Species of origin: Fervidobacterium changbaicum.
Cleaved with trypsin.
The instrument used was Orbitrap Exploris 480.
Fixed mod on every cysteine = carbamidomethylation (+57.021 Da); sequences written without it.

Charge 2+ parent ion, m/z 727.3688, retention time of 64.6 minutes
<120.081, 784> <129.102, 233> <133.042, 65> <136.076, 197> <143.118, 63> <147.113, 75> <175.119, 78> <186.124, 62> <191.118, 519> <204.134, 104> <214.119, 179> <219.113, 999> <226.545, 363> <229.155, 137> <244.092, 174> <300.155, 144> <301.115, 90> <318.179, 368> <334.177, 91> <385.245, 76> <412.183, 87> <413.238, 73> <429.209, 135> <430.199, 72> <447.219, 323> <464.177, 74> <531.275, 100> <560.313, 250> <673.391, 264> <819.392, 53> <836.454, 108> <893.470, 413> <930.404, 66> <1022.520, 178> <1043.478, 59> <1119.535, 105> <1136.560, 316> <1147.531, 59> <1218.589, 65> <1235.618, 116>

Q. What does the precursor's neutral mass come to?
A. It comes to 1452.723 Da, via (m/z − 1.00728) × 2.

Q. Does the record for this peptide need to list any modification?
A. No, none to report.

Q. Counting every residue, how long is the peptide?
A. Residue count: 13.

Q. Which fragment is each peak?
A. [(147.11, "y1 +K"), (204.13, "y2 +G"), (447.22, "y4 +EN"), (560.31, "y5 +I"), (673.39, "y6 +L"), (836.45, "y7 +Y"), (893.47, "y8 +G"), (1022.52, "y9 +E"), (1235.62, "y11 +VN"), (219.11, "b2 +FA"), (318.18, "b3 +V"), (1136.56, "b10"), (129.10, "y1-H2O"), (186.12, "y2-H2O"), (429.21, "y4-H2O"), (430.20, "y4-NH3"), (1218.59, "y11-NH3"), (1119.54, "b10-NH3"), (191.12, "a2"), (214.12, "internal-VN"), (244.09, "internal-NE"), (301.12, "internal-NEG"), (334.18, "internal-GYL"), (464.18, "internal-NEGY"), (120.08, "immonium F"), (136.08, "immonium Y")]

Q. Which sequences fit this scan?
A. FAVNEGYLIENGK
ID confidence: 99%

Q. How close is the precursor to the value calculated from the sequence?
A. Error -1.3 ppm vs. calculated m/z 727.3697.

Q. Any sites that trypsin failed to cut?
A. Missed sites: 0.

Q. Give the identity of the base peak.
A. The annotation at m/z 219.113 is b2, which stands for the first 2 residues (FA), charge 1+.